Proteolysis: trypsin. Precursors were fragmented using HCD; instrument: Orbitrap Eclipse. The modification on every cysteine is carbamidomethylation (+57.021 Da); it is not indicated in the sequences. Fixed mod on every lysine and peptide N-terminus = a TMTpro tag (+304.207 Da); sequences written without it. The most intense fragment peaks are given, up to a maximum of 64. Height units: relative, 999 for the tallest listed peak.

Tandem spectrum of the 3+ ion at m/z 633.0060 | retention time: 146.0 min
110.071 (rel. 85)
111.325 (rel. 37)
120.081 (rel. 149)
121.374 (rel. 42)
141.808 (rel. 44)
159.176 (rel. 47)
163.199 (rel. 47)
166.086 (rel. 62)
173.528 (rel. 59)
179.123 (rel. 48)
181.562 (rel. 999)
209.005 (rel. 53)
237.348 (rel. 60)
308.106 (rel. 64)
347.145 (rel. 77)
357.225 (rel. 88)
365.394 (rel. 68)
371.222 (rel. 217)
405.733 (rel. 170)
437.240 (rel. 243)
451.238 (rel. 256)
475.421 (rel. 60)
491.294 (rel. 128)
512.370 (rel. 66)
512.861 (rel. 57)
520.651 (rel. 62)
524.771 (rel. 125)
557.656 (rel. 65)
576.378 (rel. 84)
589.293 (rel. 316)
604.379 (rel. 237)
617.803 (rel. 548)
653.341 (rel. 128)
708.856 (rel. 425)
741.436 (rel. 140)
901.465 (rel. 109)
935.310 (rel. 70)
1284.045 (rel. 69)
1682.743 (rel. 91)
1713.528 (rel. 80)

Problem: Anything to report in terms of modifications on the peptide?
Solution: No, none to report.

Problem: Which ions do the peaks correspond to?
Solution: y_1 at 166.086, b_1 at 491.294, b_2 at 604.379, b_3 at 741.436, b_3^2 at 371.222, b_4 at 901.465, b_4^2 at 451.238, b_5^2 at 524.771, b_6^2 at 589.293, b_7^2 at 617.803, b_9-18^2 at 708.856, a_2 at 576.378, internal CF at 308.106, H immonium at 110.071, F immonium at 120.081

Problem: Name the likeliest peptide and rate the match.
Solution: WIHCFEGVTAIIF
Posterior probability: 99%

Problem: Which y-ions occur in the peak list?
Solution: y1.

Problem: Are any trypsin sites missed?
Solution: No missed sites.

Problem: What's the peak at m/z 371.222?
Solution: The signal at m/z 371.222 corresponds to b_3^2, namely the first 3 residues (WIH), charge 2+.